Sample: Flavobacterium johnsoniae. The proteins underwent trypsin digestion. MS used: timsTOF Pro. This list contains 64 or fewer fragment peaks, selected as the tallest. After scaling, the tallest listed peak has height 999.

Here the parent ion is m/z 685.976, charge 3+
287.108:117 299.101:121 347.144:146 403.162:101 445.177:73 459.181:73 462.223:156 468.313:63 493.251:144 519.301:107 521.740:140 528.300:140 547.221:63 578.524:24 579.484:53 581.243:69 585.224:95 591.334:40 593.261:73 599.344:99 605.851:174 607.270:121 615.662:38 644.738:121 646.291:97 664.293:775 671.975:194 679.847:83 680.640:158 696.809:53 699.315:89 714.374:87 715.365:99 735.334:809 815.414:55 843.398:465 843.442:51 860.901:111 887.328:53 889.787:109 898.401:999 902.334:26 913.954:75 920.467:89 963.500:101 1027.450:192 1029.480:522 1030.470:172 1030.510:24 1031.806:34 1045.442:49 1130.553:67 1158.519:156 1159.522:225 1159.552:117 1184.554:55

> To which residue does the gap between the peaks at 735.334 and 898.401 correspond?
A gap of 163.067 fits tyrosine (Y), residue mass 163.063.

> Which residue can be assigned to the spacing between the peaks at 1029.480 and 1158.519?
Gap: 129.039 | Match: glutamate (E) | Residue mass: 129.043

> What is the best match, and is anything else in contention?
RLPTMDEWEYAAMADEK
Estimated confidence: very high, 99%

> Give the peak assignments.
ion	m/z
internal PTMD	445.177
y4	462.223
y5	593.261
b5	599.344
y10++	607.270
y6-H2O	646.291
y6	664.293
b11++	696.809
b6	714.374
y7	735.334
a7	815.414
b7	843.398
y8	898.401
y9	1027.450
b8	1029.480
b9	1158.519

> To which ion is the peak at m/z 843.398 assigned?
The peak at m/z 843.398 is b7: the first 7 residues (RLPTMDE), charge 1+.

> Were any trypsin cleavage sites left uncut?
Total missed: 1 (after R1).

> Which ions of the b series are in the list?
b5, b6, b7, b8, b9 and b11.

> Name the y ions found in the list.
y4, y5, y6, y7, y8, y9 and y10.